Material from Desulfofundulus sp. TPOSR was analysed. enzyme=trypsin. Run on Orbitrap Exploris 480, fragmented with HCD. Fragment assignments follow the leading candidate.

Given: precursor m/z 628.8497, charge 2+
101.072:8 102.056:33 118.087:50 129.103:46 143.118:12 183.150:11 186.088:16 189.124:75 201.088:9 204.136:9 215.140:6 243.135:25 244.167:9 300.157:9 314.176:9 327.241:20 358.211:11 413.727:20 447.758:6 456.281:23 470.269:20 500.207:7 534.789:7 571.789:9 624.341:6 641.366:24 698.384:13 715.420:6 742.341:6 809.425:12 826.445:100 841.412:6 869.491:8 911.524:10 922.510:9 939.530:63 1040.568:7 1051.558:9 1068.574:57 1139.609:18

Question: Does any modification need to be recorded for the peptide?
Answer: No reportable modification.

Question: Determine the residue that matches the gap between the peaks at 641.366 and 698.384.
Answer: Observed 57.018, residue mass 57.021, matched to glycine (G).

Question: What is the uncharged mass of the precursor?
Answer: Subtract 1.00728 from the m/z and multiply the result by 2: 1255.685 Da.

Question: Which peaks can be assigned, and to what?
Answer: y1 +V = 118.09, y2 +A = 189.12, b3 +KVV = 327.24, b4 +E = 456.28, b6 +GQ = 641.37, b7 +G = 698.38, b8 +Q = 826.45, b8++ = 413.73, b9 +L = 939.53, b9++ = 470.27, b10 +E = 1068.57, b10++ = 534.79, b11 +A = 1139.61, y3-H2O = 300.16, b6-NH3 = 624.34, b8-NH3 = 809.43, b9-NH3 = 922.51, GQ internal = 186.09, EA internal = 201.09, LE-CO internal = 215.14, LE internal = 243.14, immonium Q = 101.07, immonium E = 102.06

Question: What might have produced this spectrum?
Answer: KVVEGQGQLEAV [99%]

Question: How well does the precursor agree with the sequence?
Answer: With a calculated m/z of 628.8459, the error comes to +6.1 ppm.